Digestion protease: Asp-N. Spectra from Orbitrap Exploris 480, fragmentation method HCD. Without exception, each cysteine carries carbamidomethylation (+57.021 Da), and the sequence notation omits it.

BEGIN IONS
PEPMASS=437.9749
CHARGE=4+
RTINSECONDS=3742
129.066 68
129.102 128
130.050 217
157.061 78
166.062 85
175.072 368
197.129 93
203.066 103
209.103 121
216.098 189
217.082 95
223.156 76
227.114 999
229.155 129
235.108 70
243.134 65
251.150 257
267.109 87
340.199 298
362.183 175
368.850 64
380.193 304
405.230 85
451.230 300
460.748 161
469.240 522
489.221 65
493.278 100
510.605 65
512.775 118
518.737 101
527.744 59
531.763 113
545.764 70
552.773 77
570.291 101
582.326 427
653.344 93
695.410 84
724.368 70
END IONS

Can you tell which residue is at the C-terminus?
A, that is, alanine.

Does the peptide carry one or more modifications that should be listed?
Modifications to report: none.

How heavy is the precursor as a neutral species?
(m/z − 1.00728) × 4 = 1747.870 Da.

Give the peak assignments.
[(227.114, "y2"), (340.199, "y3"), (469.240, "y4"), (582.326, "y5"), (695.410, "y6"), (653.344, "y11(2+)"), (203.066, "b2"), (527.744, "b9(2+)"), (209.103, "y2-18"), (451.230, "y4-18"), (518.737, "b9-18(2+)"), (175.072, "a2"), (216.098, "internal SQ"), (217.082, "internal SE"), (223.156, "internal LH-28"), (243.134, "internal EI"), (251.150, "internal LH"), (267.109, "internal HE"), (362.183, "internal LHE-18"), (380.193, "internal LHE"), (493.278, "internal LELH")]

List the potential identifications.
DSQLHEKSEILELHA (prob. 99%)